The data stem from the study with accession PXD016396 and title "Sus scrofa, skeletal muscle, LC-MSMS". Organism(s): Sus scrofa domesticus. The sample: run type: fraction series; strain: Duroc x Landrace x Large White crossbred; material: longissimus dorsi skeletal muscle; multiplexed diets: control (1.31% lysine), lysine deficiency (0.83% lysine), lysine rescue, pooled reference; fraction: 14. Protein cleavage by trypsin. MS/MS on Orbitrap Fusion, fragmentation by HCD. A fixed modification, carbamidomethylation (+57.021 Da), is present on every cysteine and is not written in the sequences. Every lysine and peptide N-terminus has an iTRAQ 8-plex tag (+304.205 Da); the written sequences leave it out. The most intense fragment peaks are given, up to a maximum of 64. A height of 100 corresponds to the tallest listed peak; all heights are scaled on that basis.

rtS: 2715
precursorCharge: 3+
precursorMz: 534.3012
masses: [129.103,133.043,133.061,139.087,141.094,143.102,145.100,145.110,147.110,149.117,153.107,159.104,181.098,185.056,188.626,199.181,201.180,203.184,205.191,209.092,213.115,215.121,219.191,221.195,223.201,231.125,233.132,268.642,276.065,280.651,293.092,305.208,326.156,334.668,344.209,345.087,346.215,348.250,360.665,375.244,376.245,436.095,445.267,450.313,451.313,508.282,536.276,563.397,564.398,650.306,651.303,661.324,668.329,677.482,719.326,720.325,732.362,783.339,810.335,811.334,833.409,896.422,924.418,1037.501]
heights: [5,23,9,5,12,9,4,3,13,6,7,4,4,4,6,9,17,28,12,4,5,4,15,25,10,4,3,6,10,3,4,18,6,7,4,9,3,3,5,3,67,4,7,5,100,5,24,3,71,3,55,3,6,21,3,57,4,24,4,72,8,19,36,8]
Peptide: ACN(deam)CLLLK
Estimated confidence: firm
Monoisotopic mass: 1599.8938 Da; Precursor mass error: -7.5 ppm; Backbone bonds with an ion: 7 of 7; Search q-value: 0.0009; Neutral mass: 1599.882 Da
Assigned peaks:
451.313 → y1
564.398 → y2
677.482 → y3
376.245 → b1
536.276 → b2
651.303 → b3
811.334 → b4
924.418 → b5
1037.501 → b6
348.250 → a1
508.282 → a2
783.339 → a4
896.422 → a5
276.065 → internal CN(deam)
436.095 → internal CN(deam)C
133.043 → immonium C(cam)